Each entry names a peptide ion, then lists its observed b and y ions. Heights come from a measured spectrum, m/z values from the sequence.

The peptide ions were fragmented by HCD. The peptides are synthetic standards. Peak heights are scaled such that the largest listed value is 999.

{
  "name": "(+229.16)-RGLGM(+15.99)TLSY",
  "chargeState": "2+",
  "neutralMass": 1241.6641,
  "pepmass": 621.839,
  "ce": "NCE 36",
  "msms": [[182.0812, 868, "y1"], [269.1132, 999, "y2"], [307.2028, 101, "b4 2+"], [380.7205, 262, "b5 2+"], [386.2713, 131, "b1"], [431.2443, 646, "b6 2+"], [443.2928, 71, "b2"], [487.7864, 363, "b7 2+"], [531.3024, 282, "b8 2+"], [556.3768, 61, "b3"], [613.3983, 151, "b4"], [760.4337, 71, "b5"], [861.4814, 323, "b6"], [974.5654, 91, "b7"], [1061.5975, 30, "b8"]]
}

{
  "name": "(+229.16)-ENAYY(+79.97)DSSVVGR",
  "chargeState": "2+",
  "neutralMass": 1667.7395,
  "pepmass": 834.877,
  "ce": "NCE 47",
  "msms": [[175.1190, 989, "y1"], [232.1404, 519, "y2"], [331.2088, 879, "y3"], [359.2128, 699, "b1"], [430.2773, 160, "y4"], [473.2557, 769, "b2"], [517.3093, 250, "y5"], [544.2928, 799, "b3"], [604.3413, 999, "y6"], [707.3562, 689, "b4"], [719.3682, 80, "y7"], [950.3858, 70, "b5"], [1065.4127, 140, "b6"], [1196.4983, 30, "y10"]]
}

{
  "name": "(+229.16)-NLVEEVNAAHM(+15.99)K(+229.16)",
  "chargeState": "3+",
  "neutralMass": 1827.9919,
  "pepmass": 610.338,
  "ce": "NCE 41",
  "msms": [[330.6887, 111, "y3 2+"], [344.2131, 212, "b1"], [366.2072, 20, "y4 2+"], [376.2757, 454, "y1"], [401.7258, 20, "y5 2+"], [457.2972, 404, "b2"], [508.2814, 20, "y7 2+"], [523.3112, 121, "y2"], [556.3656, 525, "b3"], [653.8513, 20, "b10 2+"], [660.3701, 61, "y3"], [685.4082, 596, "b4"], [731.4072, 30, "y4"], [802.4443, 10, "y5"], [814.4508, 999, "b5"], [913.5192, 303, "b6"], [916.4872, 10, "y6"], [1027.5621, 232, "b7"], [1098.5992, 141, "b8"], [1169.6364, 101, "b9"]]
}

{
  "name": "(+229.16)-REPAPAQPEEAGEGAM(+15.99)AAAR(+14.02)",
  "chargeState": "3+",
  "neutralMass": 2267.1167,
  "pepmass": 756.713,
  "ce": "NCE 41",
  "msms": [[189.1346, 480, "y1"], [193.6393, 30, "b1 2+"], [258.1606, 100, "b2 2+"], [260.1717, 70, "y2"], [275.1443, 10, "y5 2+"], [306.6870, 60, "b3 2+"], [331.2088, 120, "y3"], [342.2055, 260, "b4 2+"], [386.2713, 240, "b1"], [390.7319, 490, "b5 2+"], [402.2459, 250, "y4"], [426.2505, 470, "b6 2+"], [490.2798, 999, "b7 2+"], [515.3139, 180, "b2"], [538.8062, 120, "b8 2+"], [549.2814, 40, "y5"], [603.3275, 330, "b9 2+"], [612.3667, 30, "b3"], [620.3185, 20, "y6"], [667.8488, 270, "b10 2+"], [677.3399, 90, "y7"], [683.4038, 230, "b4"], [703.3673, 80, "b11 2+"], [731.8781, 80, "b12 2+"], [780.4565, 40, "b5"], [796.3993, 60, "b13 2+"], [824.9100, 90, "b14 2+"], [851.4937, 300, "b6"], [860.4286, 50, "b15 2+"], [863.4040, 70, "y9"], [934.4411, 50, "y10"], [979.5522, 300, "b7"], [1063.4836, 30, "y11"], [1192.5262, 20, "y12"], [1205.6476, 20, "b9"], [1289.5791, 30, "y13"], [1334.6902, 20, "b10"]]
}

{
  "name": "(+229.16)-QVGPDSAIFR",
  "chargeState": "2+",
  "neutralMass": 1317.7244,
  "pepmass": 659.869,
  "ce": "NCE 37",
  "msms": [[175.1190, 440, "y1"], [322.1874, 70, "y2"], [358.2288, 699, "b1"], [435.2714, 40, "y3"], [457.2972, 300, "b2"], [506.3085, 50, "y4"], [514.3187, 240, "b3"], [593.3406, 999, "y5"], [708.3675, 60, "y6"], [726.3984, 460, "b5"], [805.4203, 130, "y7"], [813.4304, 220, "b6"], [862.4418, 500, "y8"], [884.4675, 549, "b7"], [961.5101, 500, "y9"], [997.5516, 220, "b8"]]
}

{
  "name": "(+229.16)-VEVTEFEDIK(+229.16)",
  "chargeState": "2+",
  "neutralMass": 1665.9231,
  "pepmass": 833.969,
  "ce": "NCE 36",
  "msms": [[329.2386, 407, "b1"], [376.2757, 574, "y1"], [458.2812, 684, "b2"], [489.3598, 999, "y2"], [557.3496, 333, "b3"], [604.3867, 222, "y3"], [658.3973, 166, "b4"], [733.4293, 130, "y4"], [787.4399, 351, "b5"], [880.4977, 259, "y5"], [934.5083, 148, "b6"], [1009.5403, 148, "y6"], [1063.5509, 148, "b7"], [1110.5880, 278, "y7"], [1178.5779, 703, "b8"], [1209.6565, 166, "y8"], [1291.6619, 130, "b9"], [1338.6990, 240, "y9"]]
}

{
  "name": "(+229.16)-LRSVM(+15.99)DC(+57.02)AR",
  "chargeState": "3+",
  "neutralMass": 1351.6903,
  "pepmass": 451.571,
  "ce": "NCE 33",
  "msms": [[175.1190, 513, "y1"], [246.1561, 125, "y2"], [250.1813, 347, "b2 2+"], [261.1105, 14, "y4 2+"], [293.6974, 166, "b3 2+"], [334.6282, 69, "y5 2+"], [343.2543, 83, "b1"], [406.1867, 999, "y3"], [416.7492, 69, "b5 2+"], [474.2627, 680, "b6 2+"], [505.7289, 28, "y8 2+"], [521.2137, 527, "y4"], [554.2781, 305, "b7 2+"], [589.7966, 153, "b8 2+"], [668.2491, 194, "y5"], [767.3174, 28, "y6"]]
}

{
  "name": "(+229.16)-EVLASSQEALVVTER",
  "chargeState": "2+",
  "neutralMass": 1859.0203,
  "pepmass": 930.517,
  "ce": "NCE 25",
  "msms": [[175.1190, 666, "y1"], [359.2128, 999, "b1"], [458.2812, 999, "b2"], [504.2776, 333, "y4"], [571.3653, 999, "b3"], [642.4024, 999, "b4"], [729.4344, 333, "b5"], [787.4672, 333, "y7"], [1218.6324, 666, "y11"], [1289.6696, 666, "y12"], [1402.7537, 333, "y13"]]
}

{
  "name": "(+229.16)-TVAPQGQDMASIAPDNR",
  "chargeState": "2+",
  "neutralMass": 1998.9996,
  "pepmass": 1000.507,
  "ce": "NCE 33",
  "msms": [[175.1190, 150, "y1"], [289.1619, 999, "y2"], [331.2179, 609, "b1"], [404.1888, 20, "y3"], [430.2863, 709, "b2"], [501.2416, 190, "y4"], [501.3234, 679, "b3"], [572.2787, 140, "y5"], [598.3762, 20, "b4"], [685.3628, 50, "y6"], [726.4348, 90, "b5"], [750.3490, 10, "y14 2+"], [772.3948, 70, "y7"], [783.4562, 30, "b6"], [843.4319, 70, "y8"], [974.4724, 300, "y9"], [1026.5417, 130, "b8"], [1089.4994, 50, "y10"], [1157.5823, 30, "b9"], [1217.5579, 20, "y11"], [1228.6194, 40, "b10"], [1274.5793, 80, "y12"], [1315.6514, 50, "b11"], [1402.6379, 20, "y13"], [1428.7355, 20, "b12"], [1499.6907, 230, "y14"], [1570.7278, 80, "y15"], [1669.7963, 40, "y16"], [1711.8523, 20, "b15"], [1825.8951, 20, "b16"]]
}